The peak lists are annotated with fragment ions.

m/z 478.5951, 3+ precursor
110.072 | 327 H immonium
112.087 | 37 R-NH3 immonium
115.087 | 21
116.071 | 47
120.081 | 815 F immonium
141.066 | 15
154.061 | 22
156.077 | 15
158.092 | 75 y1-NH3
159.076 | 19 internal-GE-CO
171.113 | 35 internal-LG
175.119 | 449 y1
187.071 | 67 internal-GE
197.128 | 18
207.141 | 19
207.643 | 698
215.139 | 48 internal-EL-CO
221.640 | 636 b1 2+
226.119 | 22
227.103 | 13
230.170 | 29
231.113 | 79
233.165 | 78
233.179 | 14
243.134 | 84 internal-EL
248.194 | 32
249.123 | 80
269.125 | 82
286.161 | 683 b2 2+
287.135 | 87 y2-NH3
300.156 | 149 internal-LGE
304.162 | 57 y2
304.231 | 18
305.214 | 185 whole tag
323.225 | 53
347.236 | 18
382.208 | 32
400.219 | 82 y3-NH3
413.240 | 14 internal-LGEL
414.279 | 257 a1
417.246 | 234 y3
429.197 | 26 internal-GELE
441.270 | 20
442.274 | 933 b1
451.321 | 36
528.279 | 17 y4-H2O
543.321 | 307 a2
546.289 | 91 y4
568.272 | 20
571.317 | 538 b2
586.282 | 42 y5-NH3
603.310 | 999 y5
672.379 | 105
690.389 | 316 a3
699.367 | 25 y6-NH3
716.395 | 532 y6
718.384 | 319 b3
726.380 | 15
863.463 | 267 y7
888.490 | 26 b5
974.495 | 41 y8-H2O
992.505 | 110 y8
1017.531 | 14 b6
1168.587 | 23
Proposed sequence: [+304.2071]-HEFLGELER [0.99]
Modifications: a TMTpro tag on the N-terminus | Chemical formula: C58[13C]7H101N15[15N]2O19 | Calculated mass: 1432.7635 Da | Precursor error: -0.0 ppm | Cleavages seen: 8 of 8 | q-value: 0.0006 | Organism: Python bivittatus | Neutral mass: 1432.763 Da | Stretches of unproven order: none

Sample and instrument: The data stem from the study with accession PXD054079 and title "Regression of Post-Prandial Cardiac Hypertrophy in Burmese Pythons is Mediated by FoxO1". The sample originates from Python bivittatus. Conditions of this sample: material: heart ventricle tissue; mixed: pooled feeding timepoints (TMT multiplex). Peptides were generated by digestion with trypsin. The measurements were made on Q Exactive HF-X. The peak lists were processed by MaxQuant, which moves fragments of known charge to their 1+ m/z.